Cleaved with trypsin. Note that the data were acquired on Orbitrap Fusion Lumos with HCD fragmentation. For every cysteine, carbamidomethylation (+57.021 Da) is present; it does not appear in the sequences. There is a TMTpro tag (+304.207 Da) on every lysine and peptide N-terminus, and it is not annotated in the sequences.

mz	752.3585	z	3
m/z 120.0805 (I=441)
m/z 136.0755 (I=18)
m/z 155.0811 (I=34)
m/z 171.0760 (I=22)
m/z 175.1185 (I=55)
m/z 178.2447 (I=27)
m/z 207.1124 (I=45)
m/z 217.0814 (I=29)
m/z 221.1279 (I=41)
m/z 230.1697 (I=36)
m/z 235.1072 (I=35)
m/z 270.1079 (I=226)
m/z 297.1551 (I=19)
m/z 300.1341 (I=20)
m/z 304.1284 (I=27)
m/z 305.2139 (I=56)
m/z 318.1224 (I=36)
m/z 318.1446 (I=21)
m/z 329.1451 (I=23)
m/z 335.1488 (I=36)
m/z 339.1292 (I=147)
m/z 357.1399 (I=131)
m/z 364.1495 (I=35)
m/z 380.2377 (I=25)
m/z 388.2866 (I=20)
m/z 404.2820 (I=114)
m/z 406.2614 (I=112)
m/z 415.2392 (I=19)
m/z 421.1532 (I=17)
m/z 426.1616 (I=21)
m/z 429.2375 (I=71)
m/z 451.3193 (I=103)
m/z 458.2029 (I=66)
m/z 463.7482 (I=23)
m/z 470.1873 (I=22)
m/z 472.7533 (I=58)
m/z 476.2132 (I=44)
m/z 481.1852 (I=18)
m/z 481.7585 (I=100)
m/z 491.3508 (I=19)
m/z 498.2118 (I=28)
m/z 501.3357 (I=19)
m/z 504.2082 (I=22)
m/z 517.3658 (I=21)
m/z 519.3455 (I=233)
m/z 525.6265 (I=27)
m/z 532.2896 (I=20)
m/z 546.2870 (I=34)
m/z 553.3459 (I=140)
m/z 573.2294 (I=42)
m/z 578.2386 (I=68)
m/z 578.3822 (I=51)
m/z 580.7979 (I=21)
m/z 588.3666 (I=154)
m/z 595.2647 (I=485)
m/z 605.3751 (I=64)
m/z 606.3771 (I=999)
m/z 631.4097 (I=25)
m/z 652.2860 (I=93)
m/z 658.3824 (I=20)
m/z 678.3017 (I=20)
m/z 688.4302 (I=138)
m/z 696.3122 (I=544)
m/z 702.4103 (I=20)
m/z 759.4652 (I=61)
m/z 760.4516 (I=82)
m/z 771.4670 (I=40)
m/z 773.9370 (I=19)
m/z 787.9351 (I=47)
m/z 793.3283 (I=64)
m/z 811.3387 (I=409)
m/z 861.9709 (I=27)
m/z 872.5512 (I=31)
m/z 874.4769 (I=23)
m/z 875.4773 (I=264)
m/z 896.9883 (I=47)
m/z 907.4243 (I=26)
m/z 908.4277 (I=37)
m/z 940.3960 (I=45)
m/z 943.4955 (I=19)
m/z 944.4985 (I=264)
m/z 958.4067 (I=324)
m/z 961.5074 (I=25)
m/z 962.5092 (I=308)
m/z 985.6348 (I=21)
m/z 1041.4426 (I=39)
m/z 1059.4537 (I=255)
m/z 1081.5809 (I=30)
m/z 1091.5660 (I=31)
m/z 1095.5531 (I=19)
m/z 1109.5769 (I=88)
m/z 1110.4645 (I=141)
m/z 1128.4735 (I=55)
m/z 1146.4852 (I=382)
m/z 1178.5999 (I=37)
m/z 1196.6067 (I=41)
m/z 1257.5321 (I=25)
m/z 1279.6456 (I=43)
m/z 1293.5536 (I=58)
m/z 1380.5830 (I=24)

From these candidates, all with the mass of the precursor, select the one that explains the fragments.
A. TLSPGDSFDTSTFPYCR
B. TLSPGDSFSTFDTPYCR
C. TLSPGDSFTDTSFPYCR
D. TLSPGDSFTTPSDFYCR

The answer is B. Matches among the b and y ions: 14 for A, 19 for B, 14 for C and 13 for D.

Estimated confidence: very high, 99%
Annotation: 120.0805 -> imm F; 136.0755 -> imm Y; 155.0811 -> int. PG; 175.1185 -> y1+; 207.1124 -> int. SF-CO; 217.0814 -> int. DT; 235.1072 -> int. SF; 270.1079 -> int. PGD; 305.2139 -> whole tag; 318.1224 -> y2-NH3+; 335.1488 -> y2+; 357.1399 -> int. SPGD; 364.1495 -> int. TFD; 406.2614 -> b1+; 421.1532 -> int. PYC; 481.1852 -> y3-NH3+; 491.3508 -> a2+; 498.2118 -> y3+; 501.3357 -> b2-H2O+; 504.2082 -> int. PGDSF; 519.3455 -> b2+; 578.2386 -> y4-NH3+; 578.3822 -> a3+; 588.3666 -> b3-H2O+; 595.2647 -> y4+; 606.3771 -> b3+; 678.3017 -> y5-H2O+; 696.3122 -> y5+; 760.4516 -> b5+; 793.3283 -> y6-H2O+; 811.3387 -> y6+; 875.4773 -> b6+; 940.3960 -> y7-H2O+; 944.4985 -> b7-H2O+; 958.4067 -> y7+; 962.5092 -> b7+; 1041.4426 -> y8-H2O+; 1059.4537 -> y8+; 1081.5809 -> a8+; 1091.5660 -> b8-H2O+; 1109.5769 -> b8+; 1128.4735 -> y9-H2O+; 1146.4852 -> y9+; 1178.5999 -> b9-H2O+; 1196.6067 -> b9+; 1279.6456 -> b10-H2O+; 1293.5536 -> y10+; 1380.5830 -> y11+